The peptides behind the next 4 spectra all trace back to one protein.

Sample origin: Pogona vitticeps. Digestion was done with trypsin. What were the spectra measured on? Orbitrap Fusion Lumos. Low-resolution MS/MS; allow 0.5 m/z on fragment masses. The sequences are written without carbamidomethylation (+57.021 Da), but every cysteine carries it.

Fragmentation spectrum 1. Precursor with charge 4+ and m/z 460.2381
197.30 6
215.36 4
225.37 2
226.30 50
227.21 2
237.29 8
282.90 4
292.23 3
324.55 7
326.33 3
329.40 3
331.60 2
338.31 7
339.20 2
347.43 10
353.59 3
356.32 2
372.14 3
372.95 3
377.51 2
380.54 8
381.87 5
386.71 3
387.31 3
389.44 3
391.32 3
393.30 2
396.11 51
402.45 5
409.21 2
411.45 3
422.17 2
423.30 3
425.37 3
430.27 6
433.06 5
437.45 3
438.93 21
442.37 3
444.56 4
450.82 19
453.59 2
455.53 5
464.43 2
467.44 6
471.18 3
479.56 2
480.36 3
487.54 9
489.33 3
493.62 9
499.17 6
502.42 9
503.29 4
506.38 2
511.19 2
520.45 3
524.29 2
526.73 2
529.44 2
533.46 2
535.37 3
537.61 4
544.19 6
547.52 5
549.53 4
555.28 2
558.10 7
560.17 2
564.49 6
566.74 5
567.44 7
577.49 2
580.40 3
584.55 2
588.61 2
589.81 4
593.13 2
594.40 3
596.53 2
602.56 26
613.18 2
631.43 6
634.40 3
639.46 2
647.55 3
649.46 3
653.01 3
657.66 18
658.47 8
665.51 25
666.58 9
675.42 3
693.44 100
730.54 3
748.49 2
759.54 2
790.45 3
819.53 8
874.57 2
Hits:
1. ELTYQAEEDKKNLTR | 99%
Peak labels:
- y10-H2O(3+), 396.11
- y10(2+), 602.56
- y11-H2O(3+) or y11-NH3(3+), 438.93
- y11-H2O(2+) or y11-NH3(2+), 657.66
- y8(2+), 502.42
- y5, 631.43
- y6, 759.54
- y7, 874.57

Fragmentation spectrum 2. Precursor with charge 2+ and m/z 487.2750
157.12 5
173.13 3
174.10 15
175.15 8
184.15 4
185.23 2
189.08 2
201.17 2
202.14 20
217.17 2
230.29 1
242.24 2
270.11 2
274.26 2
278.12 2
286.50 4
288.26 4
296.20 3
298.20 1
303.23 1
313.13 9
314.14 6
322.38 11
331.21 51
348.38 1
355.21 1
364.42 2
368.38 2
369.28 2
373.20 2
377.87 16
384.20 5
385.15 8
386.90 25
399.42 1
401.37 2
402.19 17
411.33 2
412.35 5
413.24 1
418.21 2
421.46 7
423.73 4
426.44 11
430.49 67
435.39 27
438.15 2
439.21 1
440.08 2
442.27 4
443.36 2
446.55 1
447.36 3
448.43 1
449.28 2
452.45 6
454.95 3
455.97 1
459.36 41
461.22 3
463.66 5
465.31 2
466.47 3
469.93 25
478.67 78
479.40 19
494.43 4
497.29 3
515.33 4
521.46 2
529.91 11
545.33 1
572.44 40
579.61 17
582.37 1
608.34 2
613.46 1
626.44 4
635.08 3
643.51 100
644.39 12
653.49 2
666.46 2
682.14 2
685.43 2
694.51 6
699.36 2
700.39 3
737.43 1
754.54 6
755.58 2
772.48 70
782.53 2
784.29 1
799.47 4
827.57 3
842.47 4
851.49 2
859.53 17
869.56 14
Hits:
1. NSEALKGVR | 99%
Peak labels:
- y6, 643.51
- p-H2O(2+), 478.67
- y7, 772.48
- y8(2+), 430.49
- y3 or b3, 331.21
- y4, 459.36
- y5, 572.44
- y7(2+), 386.90
- b2, 202.14
- b4, 402.19
- y8, 859.53
- y7-H2O(2+), 377.87
- a2, 174.10
- y6 13C, 644.39
- y6(2+) or b6(2+), 322.38
- b3-H2O, 313.13
- y1, 175.15
- b4-NH3, 385.15
- y7-H2O, 754.54
- b4-H2O, 384.20
- y1-H2O, 157.12
- b2-H2O, 184.15
- b5, 515.33
- y8-NH3, 842.47
- b8, 799.47
- b7, 700.39
- b5-H2O, 497.29
- y2, 274.26

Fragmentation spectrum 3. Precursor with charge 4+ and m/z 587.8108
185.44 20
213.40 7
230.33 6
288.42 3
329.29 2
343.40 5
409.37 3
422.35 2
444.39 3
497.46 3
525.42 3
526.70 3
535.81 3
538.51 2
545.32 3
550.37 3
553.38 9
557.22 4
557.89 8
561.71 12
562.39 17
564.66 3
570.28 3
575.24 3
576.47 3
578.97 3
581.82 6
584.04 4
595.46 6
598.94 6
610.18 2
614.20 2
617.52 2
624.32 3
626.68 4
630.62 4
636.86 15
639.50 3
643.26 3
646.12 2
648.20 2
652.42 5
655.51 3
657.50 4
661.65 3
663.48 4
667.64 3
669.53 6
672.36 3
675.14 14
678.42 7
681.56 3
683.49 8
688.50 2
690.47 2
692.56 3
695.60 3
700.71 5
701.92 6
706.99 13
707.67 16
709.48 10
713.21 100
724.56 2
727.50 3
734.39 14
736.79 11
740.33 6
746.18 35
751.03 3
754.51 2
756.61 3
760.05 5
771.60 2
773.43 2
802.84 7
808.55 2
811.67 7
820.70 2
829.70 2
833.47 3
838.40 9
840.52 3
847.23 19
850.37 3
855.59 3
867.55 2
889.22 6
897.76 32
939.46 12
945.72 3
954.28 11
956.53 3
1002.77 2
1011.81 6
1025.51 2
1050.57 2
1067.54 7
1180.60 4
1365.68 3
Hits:
1. LVNDLTAQKGKLQTENGEYAR | 99%
Peak labels:
- y20(3+), 746.18
- y16(2+), 897.76
- y15(2+), 847.23
- y18(3+) or y12-NH3(2+), 675.14
- y8, 939.46
- y17(2+), 954.28
- y6 or b7-H2O, 709.48
- y7, 838.40
- y12(2+), 683.49
- y9, 1067.54
- y10, 1180.60
- b7, 727.50
- y12, 1365.68
- y3, 409.37
- b8, 855.59

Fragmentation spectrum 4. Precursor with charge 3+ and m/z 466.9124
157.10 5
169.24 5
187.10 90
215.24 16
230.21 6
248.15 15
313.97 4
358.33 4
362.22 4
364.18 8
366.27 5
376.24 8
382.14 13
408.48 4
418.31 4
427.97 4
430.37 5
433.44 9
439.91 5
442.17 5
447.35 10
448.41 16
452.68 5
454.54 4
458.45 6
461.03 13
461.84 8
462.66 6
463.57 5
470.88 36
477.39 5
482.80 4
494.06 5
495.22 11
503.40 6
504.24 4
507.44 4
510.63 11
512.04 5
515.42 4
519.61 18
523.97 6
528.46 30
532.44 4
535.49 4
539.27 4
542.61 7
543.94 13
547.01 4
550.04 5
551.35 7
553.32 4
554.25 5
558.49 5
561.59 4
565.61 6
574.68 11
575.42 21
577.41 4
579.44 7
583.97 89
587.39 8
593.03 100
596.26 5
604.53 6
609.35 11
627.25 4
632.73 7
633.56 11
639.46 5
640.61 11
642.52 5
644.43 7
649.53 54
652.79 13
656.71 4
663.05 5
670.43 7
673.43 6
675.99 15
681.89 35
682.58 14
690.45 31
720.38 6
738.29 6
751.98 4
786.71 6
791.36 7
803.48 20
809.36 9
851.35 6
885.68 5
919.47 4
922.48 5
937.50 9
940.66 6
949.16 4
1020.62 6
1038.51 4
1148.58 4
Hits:
1. TLEDHLNEAKTK | 99%
Peak labels:
- y10(2+), 593.03
- a2, 187.10
- y10-H2O(2+), 583.97
- y11(2+), 649.53
- y8(2+), 470.88
- y6, 690.45
- y9(2+), 528.46
- y7, 803.48
- b2, 215.24
- y2, 248.15
- p-H2O(3+), 461.03
- y11-H2O(2+), 640.61
- y4, 447.35
- y11(3+), 433.44
- y3, 376.24
- y8, 940.66
- b5, 596.26
- y3-H2O, 358.33

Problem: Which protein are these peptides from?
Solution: Myosin-15 isoform X1 (MYH15, A0ABM5FX89).